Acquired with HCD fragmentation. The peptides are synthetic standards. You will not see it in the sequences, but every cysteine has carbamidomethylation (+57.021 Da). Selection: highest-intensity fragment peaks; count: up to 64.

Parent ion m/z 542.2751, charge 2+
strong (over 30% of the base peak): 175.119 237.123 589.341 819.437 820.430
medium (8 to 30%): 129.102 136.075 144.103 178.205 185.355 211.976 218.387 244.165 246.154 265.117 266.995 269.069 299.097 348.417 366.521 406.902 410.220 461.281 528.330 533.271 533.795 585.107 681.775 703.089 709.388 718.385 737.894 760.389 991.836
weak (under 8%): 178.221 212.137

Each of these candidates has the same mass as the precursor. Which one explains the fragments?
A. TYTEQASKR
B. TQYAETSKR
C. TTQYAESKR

The answer is A. Match counts for b and y ions: 7 for A, 2 for B and 1 for C.

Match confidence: 0.99
Interpreted peaks:
| m/z | ion |
|---|---|
| 136.08 | immonium Y |
| 175.12 | y1 |
| 237.12 | a2 |
| 265.12 | b2 |
| 410.22 | y7++ |
| 461.28 | y4 |
| 533.27 | p-H2O++ |
| 589.34 | y5 |
| 718.39 | y6 |
| 819.44 | y7 |